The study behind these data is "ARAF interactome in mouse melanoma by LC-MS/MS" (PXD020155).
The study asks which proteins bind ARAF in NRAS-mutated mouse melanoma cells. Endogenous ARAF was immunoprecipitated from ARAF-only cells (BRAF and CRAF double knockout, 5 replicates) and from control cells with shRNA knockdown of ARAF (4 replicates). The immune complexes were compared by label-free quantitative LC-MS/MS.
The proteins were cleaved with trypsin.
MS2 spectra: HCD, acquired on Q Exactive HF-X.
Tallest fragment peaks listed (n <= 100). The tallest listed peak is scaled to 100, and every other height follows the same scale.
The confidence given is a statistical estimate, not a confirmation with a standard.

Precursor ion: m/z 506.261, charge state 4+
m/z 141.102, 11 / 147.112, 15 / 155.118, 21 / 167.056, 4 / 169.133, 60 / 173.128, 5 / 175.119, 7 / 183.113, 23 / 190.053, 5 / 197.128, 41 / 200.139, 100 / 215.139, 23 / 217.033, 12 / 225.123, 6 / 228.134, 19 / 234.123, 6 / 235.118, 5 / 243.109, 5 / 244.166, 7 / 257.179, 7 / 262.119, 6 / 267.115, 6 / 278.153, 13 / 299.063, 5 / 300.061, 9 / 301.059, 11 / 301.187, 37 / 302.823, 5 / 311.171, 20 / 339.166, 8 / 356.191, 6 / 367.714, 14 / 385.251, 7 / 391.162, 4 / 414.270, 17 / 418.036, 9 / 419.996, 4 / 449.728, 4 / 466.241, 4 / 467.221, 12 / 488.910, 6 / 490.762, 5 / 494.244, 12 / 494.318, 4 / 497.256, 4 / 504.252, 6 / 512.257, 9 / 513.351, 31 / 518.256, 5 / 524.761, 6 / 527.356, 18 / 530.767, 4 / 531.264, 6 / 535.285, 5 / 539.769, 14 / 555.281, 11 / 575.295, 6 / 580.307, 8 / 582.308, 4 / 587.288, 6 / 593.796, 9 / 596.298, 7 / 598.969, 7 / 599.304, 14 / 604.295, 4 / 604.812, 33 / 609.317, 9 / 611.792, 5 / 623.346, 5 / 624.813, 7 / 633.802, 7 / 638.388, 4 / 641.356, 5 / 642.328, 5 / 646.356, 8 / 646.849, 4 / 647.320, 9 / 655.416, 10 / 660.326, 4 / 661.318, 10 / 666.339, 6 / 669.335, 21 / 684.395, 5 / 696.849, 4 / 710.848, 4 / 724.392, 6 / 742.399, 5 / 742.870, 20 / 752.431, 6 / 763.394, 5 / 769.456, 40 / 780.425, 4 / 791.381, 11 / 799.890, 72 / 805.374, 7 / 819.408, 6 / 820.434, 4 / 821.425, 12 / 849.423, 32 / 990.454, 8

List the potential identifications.
NLPVNFEVARESGPPHMK (very high, 99%)

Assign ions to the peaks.
y1 147.112
a2 200.139
b2 228.134
y2 278.153
PVN internal 311.171
SGPP internal 339.166
NFE internal 391.162
y10^2 555.281
y11-NH3^2 596.298
y16^3 598.969
y16^3 isotope 599.304
y11^2 604.812
y5 609.317
y12-H2O^2 660.326
y6 666.339
y12^2 669.335
y13^2 742.870
y14-NH3^2 791.381
y14^2 799.890
y15^2 849.423

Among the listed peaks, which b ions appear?
b2.

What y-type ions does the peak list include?
y1, y2, y5, y6, y10, y11, y12, y13, y14, y15 and y16.